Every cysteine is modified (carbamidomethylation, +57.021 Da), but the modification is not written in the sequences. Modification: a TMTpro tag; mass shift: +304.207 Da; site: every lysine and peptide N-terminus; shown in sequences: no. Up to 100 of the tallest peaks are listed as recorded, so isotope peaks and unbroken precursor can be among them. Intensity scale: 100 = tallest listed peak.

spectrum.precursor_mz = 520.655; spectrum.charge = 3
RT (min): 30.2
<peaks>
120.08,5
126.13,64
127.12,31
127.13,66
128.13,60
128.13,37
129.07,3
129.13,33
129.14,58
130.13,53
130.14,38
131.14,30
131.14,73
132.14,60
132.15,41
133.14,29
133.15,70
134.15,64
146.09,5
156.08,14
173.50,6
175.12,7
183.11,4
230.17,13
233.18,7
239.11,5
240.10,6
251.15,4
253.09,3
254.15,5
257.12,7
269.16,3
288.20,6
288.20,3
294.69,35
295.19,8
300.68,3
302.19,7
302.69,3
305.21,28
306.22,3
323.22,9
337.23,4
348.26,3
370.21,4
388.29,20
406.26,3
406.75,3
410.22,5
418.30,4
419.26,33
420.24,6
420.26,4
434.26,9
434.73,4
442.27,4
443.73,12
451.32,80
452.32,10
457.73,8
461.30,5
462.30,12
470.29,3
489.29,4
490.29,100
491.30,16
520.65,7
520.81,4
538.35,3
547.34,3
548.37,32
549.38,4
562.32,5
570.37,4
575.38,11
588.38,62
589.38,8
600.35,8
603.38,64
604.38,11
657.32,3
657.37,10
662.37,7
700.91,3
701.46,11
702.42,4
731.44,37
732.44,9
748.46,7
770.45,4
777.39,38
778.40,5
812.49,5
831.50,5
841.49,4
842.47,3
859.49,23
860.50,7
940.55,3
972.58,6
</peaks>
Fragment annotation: 126.13 tag reporter | 127.12 tag reporter | 127.13 tag reporter | 128.13 tag reporter | 128.13 tag reporter | 129.13 tag reporter | 129.14 tag reporter | 130.13 tag reporter | 130.14 tag reporter | 131.14 tag reporter | 131.14 tag reporter | 132.14 tag reporter | 132.15 tag reporter | 133.14 tag reporter | 133.15 tag reporter | 134.15 tag reporter | 251.15 internal-IH | 257.12 internal-QQ | 294.69 y2 2+ | 295.19 y2 2+ isotope | 305.21 intact tag | 306.22 intact tag isotope | 370.21 internal-IQQ | 406.75 y4-NH3 2+ | 419.26 b1 | 420.26 b1 isotope | 451.32 y1 | 452.32 y1 isotope | 462.30 a2 | 490.29 b2 | 491.30 b2 isotope | 520.65 precursor 3+ | 570.37 y2-H2O | 575.38 a3 | 588.38 y2 | 589.38 y2 isotope | 603.38 b3 | 604.38 b3 isotope | 701.46 y3 | 731.44 b4 | 732.44 b4 isotope | 812.49 y4-NH3 | 831.50 a5 | 841.49 b5-H2O | 842.47 b5-NH3 | 859.49 b5 | 860.50 b5 isotope | 940.55 y5-NH3 | 972.58 b6
Top hit: NAIQQIHK
ID confidence: confident, 99%
PTMs: only the fixed ones
Bonds covered: 7 of 7
Observed mass: 1558.943 Da
Order not fixed by the main ion series: none

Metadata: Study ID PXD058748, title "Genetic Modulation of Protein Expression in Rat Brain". The sample originates from Rattus norvegicus. Recorded for this sample: material: whole brain. Protease used: trypsin. Note that the data were acquired on Orbitrap Fusion with HCD fragmentation.